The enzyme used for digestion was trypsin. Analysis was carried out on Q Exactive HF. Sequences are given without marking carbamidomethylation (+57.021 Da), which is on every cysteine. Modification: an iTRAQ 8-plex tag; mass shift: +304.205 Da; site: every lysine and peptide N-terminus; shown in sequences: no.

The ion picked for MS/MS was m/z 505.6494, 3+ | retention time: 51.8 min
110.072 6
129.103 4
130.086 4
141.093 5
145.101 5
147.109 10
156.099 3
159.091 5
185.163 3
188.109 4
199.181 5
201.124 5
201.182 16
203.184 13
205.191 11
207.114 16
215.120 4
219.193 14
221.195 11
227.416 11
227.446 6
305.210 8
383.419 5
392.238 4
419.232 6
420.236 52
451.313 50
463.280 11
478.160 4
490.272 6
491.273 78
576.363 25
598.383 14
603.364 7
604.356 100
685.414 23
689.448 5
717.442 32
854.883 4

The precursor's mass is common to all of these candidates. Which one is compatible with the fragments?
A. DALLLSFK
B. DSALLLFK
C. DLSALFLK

A
How many b and y ions match? 7 for A, 3 for B and 2 for C.

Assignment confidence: confident
Interpreted peaks: cleaved tag at 305.210, a1 at 392.238, b1 at 420.236, y1 at 451.313, a2 at 463.280, b2 at 491.273, a3 at 576.363, y2 at 598.383, b3 at 604.356, y3 at 685.414, a4 at 689.448, b4 at 717.442